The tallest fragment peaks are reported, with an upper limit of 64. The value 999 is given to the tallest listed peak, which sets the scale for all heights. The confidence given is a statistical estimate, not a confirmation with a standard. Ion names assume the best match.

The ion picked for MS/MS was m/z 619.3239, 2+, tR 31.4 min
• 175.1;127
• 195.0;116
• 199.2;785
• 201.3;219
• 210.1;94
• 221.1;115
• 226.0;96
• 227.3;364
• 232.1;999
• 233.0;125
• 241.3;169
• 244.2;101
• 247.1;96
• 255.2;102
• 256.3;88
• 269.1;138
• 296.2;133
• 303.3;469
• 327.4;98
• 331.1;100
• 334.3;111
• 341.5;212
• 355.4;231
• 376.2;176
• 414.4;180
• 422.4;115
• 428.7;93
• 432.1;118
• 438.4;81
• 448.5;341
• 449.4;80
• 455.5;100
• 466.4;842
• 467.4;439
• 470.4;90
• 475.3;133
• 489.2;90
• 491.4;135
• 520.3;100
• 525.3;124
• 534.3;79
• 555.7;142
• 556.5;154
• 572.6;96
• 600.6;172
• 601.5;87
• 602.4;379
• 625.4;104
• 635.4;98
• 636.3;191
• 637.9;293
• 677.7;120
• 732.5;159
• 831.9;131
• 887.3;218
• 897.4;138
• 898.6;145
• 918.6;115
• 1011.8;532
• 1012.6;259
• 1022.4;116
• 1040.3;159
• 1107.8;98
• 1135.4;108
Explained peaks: 175.1 (y1); 232.1 (y2); 303.3 (y3); 466.4 (y4); 636.3 (y6); 897.4 (y8); 1011.8 (y9); 227.3 (b2); 341.5 (b3); 455.5 (b4); 602.4 (b5); 448.5 (y4-H2O); 438.4 (b4-NH3); 918.6 (b8-NH3); 199.2 (a2); 1012.6 (y9+i)
Peptide matches:
- ILNNM(+15.99)GLYAGR, 99%
Mods: oxidation on M5
Elemental formula: C53H88N16O16S
Monoisotopic mass: 1236.6285 Da
Error: +3.8 ppm
Explained intensity: 48%
Measured neutral mass: 1236.633 Da
Order not shown by the fragments: G6-L7

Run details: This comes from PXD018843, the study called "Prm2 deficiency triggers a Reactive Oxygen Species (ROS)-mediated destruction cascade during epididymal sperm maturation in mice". Origin (species): Mus musculus. Digestion was done with trypsin. Fragmentation by CID; spectra measured on LTQ Orbitrap Elite. Fragments were measured at unit resolution, so match them within 0.5 m/z.